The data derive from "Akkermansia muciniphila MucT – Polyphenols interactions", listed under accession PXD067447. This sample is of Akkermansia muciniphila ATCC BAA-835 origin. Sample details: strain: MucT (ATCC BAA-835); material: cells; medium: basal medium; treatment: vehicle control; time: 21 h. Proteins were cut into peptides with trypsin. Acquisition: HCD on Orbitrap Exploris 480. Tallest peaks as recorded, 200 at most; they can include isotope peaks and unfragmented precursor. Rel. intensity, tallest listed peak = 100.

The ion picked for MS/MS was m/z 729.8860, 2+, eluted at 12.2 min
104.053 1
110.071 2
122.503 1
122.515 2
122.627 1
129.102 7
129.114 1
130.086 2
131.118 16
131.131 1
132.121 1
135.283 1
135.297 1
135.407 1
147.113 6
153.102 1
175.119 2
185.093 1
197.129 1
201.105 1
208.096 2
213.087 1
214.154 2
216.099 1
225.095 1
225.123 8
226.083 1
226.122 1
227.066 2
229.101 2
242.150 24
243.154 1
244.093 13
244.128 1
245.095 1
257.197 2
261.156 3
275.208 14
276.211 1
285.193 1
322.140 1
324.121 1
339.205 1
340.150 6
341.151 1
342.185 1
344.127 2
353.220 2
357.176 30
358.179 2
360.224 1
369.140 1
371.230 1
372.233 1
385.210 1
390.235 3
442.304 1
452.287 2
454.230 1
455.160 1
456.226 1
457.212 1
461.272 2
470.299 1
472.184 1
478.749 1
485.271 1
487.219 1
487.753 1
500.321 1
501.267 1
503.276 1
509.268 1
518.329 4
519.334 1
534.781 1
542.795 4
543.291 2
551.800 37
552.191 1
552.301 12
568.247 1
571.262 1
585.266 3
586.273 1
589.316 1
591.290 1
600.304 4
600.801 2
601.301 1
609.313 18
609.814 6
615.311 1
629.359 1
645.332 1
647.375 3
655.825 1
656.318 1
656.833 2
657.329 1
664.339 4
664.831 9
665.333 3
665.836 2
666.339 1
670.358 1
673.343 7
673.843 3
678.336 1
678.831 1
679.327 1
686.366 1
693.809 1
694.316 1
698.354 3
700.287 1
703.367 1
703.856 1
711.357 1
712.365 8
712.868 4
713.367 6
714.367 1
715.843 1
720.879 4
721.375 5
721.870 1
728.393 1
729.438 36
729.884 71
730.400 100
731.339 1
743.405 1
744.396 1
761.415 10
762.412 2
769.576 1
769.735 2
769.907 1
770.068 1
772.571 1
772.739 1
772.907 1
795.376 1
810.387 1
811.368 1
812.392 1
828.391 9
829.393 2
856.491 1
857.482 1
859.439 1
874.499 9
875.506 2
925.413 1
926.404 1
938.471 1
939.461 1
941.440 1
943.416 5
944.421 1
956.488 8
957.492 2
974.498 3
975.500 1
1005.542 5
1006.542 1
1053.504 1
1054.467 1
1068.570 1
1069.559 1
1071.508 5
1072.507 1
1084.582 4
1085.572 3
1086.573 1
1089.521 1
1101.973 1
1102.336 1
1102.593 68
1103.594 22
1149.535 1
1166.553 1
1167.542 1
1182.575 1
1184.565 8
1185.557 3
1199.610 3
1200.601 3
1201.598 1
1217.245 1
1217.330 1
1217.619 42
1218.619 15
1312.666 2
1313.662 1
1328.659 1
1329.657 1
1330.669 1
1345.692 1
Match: LQDPMLNEKDKK
Est. probability: 99%
Modified residues: none
Theoretical neutral mass: 1457.7548 Da
Error: +1.8 ppm
Share of listed intensity explained: 66%
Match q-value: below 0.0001
Measured neutral mass: 1457.757 Da
Order not shown by the fragments: none
Peak identities:
147.113,y1
275.208,y2
390.235,y3
518.329,y4
647.375,y5
761.415,y6
874.499,y7
1005.542,y8
503.276,y8++
1102.593,y9
551.800,y9++
1217.619,y10
609.313,y10++
673.343,y11++
242.150,b2
357.176,b3
454.230,b4
585.266,b5
698.354,b6
812.392,b7
941.440,b8
1184.565,b10
1312.666,b11
656.833,b11++
129.102,y1-H2O
130.086,y1-NH3
257.197,y2-H2O
500.321,y4-H2O
629.359,y5-H2O
743.405,y6-H2O
744.396,y6-NH3
856.491,y7-H2O
1084.582,y9-H2O
1085.572,y9-NH3
542.795,y9-H2O++
1199.610,y10-H2O
600.304,y10-H2O++
1328.659,y11-NH3
664.339,y11-H2O++
664.831,y11-NH3++
225.123,b2-NH3
340.150,b3-NH3
568.247,b5-NH3
795.376,b7-NH3
1166.553,b10-H2O
214.154,a2
670.358,a6
720.879,parent-H2O++
721.375,parent-NH3++
729.884,parent++
185.093,int(DP-CO)
201.105,int(PM-CO)
213.087,int(DP)
216.099,int(QD-CO)
229.101,int(PM)
244.093,int(QD)
244.128,int(KD)
342.185,int(PML)
344.127,int(DPM)
456.226,int(PMLN)
457.212,int(DPML)
472.184,int(QDPM)
485.271,int(LNEK)
501.267,int(EKDK)
713.367,int(PMLNEK)
104.053,Imm-M
243.154,b2 13C
245.095,int(QD) 13C
276.211,y2 13C
341.151,b3-NH3 13C
358.179,b3 13C
519.334,y4 13C
543.291,y9-H2O++ 13C
552.301,y9++ 13C
586.273,b5 13C
600.801,y10-H2O++ 13C
601.301,y10-H2O++ 13C2
609.814,y10++ 13C
657.329,b11++ 13C
665.333,y11-NH3++ 13C
665.836,y11-NH3++ 13C2
666.339,y11-NH3++ 13C3
673.843,y11++ 13C
714.367,int(PMLNEK) 13C
762.412,y6 13C
875.506,y7 13C
1006.542,y8 13C
1086.573,y9-NH3 13C
1103.594,y9 13C
1218.619,y10 13C
1313.662,b11 13C
1329.657,y11-NH3 13C
1330.669,y11-NH3 13C2